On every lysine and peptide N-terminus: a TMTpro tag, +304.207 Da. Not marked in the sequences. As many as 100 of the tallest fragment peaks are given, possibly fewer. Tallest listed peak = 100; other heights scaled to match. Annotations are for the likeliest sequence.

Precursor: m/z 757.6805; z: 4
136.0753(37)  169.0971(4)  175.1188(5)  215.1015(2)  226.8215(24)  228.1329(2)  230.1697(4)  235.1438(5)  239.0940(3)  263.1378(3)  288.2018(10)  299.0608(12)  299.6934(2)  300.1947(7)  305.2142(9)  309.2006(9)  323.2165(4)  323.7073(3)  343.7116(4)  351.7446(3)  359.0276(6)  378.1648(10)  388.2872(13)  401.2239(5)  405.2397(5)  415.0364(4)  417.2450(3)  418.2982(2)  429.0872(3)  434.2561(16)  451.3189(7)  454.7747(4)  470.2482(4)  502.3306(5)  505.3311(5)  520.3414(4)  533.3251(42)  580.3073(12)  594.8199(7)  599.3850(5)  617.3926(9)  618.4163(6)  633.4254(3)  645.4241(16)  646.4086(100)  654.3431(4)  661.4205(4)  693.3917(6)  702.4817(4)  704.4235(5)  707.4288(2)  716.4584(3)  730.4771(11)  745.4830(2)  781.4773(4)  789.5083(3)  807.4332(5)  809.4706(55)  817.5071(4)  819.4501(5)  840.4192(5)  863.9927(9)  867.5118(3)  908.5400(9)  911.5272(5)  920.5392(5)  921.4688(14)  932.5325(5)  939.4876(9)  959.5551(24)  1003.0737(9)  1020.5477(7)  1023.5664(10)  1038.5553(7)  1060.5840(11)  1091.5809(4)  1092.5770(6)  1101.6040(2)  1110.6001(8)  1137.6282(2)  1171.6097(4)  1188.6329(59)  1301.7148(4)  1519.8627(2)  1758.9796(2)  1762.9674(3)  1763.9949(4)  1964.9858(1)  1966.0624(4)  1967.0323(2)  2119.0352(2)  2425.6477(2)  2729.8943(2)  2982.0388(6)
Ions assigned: 136.0753 -> imm. Y; 169.0971 -> PA internal; 175.1188 -> y1; 215.1015 -> VD internal; 228.1329 -> NI internal; 235.1438 -> YV-CO internal; 263.1378 -> YV internal; 288.2018 -> y2; 305.2142 -> intact tag; 378.1648 -> YVD internal; 417.2450 -> y3; 434.2561 -> b1; 502.3306 -> SK-H2O internal; 505.3311 -> a2; 520.3414 -> SK internal; 533.3251 -> b2; 580.3073 -> y4; 594.8199 -> y10^2; 599.3850 -> PSK-H2O internal; 617.3926 -> PSK internal; 618.4163 -> a3; 633.4254 -> SKL internal; 646.4086 -> b3; 693.3917 -> y5; 704.4235 -> SPSK internal; 730.4771 -> PSKL internal; 781.4773 -> a4; 807.4332 -> y6; 809.4706 -> b4; 863.9927 -> b10^2; 867.5118 -> y12^2; 908.5400 -> b5; 911.5272 -> b11-H2O^2; 920.5392 -> b11^2; 921.4688 -> y7; 959.5551 -> y14^2; 1003.0737 -> y15^2; 1020.5477 -> y8; 1023.5664 -> b6; 1060.5840 -> y16^2; 1091.5809 -> y9; 1092.5770 -> b7-H2O; 1101.6040 -> y17-NH3^2; 1110.6001 -> b7; 1171.6097 -> y10-NH3; 1188.6329 -> y10; 1301.7148 -> y11
Top hit: EVIYVDSPSKLPAVNNIYELR
ID confidence: almost certain
Mass error: -0.3 ppm
Observed mass: 3026.693 Da
Order taken from the database: P8-S9
Likely also present: YADWVVVQEYAPPK [z=3] - 451.3189 -> y1; 645.4241 -> y3; 654.3431 -> b3; 716.4584 -> y4; 840.4192 -> b4; 939.4876 -> b5; 1038.5553 -> b6; 1137.6282 -> b7

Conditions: Proteins were cut into peptides with trypsin. Instrument | Orbitrap Fusion Lumos.